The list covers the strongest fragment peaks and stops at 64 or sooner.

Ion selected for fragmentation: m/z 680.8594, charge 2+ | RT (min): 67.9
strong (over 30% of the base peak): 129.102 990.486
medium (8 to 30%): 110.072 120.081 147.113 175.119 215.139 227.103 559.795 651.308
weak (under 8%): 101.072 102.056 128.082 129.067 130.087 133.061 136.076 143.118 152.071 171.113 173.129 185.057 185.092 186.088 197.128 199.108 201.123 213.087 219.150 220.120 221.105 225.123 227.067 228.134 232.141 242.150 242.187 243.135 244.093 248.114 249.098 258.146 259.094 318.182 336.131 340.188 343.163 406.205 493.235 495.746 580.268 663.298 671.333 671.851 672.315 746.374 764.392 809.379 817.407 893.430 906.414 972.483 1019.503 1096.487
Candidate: ELKPEIASSGSSR
Confidence in the match: confident, 99%
Mods: none
Chemical formula: C56H97N17O22
Calculated monoisotopic mass: 1359.6994 Da
Mass error: +3.6 ppm
Intensity explained: 36%
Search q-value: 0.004
Protein's organism: Caenorhabditis elegans
Peptide ends: one end was not made by the enzyme
Order not fixed by the main ion series: E1-L2, G10-S12
Peak assignments: {"990.486": "y(10)", "215.139": "a(2)", "175.119": "y(1)", "559.795": "y(11) 2+", "651.308": "y(7)", "671.851": "parent-H2O 2+", "764.392": "y(8)", "495.746": "y(10) 2+", "580.268": "y(6)", "102.056": "a(1)", "972.483": "y(10)-H2O", "893.430": "y(9)", "493.235": "y(5)", "340.188": "int PEI", "225.123": "b(2)-H2O", "746.374": "y(8)-H2O", "406.205": "y(4)", "243.135": "b(2)"}

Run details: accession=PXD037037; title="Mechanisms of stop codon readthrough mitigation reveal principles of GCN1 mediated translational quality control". Species in the dataset: Caenorhabditis elegans and Homo sapiens. Digestion protease: trypsin. How were the spectra acquired? On Q Exactive HF, using HCD.